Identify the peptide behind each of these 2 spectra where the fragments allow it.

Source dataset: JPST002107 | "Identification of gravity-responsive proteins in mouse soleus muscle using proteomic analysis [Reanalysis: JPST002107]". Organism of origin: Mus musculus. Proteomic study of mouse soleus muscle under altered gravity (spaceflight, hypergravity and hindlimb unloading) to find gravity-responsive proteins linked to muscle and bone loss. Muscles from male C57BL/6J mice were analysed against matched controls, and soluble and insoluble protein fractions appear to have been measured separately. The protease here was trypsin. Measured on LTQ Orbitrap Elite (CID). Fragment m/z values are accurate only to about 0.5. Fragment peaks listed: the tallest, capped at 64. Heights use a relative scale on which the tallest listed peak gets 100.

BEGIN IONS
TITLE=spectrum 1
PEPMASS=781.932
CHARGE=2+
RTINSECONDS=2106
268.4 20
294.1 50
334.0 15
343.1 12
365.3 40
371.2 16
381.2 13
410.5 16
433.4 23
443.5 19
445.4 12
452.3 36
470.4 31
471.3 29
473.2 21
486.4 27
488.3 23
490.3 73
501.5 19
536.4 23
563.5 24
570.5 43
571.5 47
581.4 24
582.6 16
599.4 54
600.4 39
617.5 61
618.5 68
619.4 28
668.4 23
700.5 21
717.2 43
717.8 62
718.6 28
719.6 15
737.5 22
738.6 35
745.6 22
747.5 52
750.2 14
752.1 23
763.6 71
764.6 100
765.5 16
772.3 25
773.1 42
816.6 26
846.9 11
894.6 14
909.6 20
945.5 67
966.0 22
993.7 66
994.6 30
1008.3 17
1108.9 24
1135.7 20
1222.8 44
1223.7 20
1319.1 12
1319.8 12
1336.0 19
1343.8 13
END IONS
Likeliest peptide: KVINDFVEKGTQGK
Reliability: 0.99
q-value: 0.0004 | Observed mass: 1561.849 Da
What each peak is: {"433.4": "y4", "490.3": "y5", "570.5": "b5", "618.5": "y6", "619.4": "y6+i", "668.4": "y12^2", "700.5": "b6-17", "747.5": "y7", "773.1": "precursor-18^2", "816.6": "b7", "945.5": "b8", "993.7": "y9", "994.6": "y9+i", "1108.9": "y10", "1222.8": "y11", "1223.7": "y11+i", "1336.0": "y12"}

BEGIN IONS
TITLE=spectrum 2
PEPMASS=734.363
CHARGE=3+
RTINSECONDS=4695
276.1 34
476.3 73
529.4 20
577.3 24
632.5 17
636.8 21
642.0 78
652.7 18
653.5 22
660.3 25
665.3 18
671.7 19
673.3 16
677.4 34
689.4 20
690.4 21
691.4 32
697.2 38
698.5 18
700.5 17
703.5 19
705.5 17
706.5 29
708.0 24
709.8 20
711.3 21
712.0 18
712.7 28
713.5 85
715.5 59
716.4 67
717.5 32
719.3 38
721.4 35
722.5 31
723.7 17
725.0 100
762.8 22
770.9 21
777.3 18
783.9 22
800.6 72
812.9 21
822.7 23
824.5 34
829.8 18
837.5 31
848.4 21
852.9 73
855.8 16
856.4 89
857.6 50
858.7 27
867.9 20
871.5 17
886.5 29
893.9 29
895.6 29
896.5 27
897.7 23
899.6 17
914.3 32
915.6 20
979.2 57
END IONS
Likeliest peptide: unidentified
Observed mass: 2200.067 Da